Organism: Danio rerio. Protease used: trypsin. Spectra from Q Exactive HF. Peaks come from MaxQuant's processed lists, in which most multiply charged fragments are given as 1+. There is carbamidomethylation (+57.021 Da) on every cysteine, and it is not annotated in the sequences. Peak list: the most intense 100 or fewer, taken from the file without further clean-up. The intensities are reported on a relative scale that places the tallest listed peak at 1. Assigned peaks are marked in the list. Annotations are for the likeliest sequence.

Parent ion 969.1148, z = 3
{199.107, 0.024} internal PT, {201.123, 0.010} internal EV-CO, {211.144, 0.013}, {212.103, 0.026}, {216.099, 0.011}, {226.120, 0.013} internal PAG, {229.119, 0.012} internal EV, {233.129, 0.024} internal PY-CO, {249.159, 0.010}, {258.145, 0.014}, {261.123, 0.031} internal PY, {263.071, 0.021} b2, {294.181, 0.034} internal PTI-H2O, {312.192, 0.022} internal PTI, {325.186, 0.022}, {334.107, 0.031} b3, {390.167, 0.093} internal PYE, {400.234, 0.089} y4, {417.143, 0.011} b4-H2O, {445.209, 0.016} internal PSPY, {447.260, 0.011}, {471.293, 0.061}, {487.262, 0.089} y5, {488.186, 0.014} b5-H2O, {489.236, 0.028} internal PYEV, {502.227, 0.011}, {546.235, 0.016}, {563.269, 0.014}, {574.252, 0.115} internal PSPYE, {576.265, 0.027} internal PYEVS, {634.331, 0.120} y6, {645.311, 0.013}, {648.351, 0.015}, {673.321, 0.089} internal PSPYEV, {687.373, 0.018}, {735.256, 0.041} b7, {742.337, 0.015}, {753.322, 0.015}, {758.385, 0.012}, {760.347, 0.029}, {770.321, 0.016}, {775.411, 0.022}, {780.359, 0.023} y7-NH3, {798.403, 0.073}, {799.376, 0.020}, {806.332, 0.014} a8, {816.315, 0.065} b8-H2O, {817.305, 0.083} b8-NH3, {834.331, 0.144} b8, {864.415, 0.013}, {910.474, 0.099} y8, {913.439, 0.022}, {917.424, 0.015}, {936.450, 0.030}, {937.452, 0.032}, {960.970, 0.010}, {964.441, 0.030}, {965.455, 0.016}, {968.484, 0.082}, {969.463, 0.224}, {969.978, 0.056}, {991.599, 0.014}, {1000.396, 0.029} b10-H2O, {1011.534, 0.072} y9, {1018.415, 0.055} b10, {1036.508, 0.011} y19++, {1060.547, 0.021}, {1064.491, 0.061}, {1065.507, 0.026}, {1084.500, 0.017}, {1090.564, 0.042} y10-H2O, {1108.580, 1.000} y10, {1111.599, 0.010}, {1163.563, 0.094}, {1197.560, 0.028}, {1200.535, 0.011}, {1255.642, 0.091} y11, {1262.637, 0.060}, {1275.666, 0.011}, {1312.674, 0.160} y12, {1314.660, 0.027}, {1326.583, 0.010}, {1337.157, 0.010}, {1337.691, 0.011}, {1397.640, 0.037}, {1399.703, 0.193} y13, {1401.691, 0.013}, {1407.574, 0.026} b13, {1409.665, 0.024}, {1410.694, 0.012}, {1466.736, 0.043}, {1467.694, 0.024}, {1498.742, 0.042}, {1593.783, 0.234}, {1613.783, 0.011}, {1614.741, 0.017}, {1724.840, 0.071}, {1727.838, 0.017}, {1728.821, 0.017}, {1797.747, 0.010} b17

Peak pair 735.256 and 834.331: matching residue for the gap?
With a residue mass of 99.068, valine (V) matches the gap of 99.075.

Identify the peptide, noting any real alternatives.
M(ox)DATANDVPSPYEVSGFPTIYFSPAGR
ID confidence: confident, 99%
Competing matches: nothing close

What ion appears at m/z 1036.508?
Peak at m/z 1036.508, assigned y19++: the last 19 residues (PSPYEVSGFPTIYFSPAGR), charge 2+.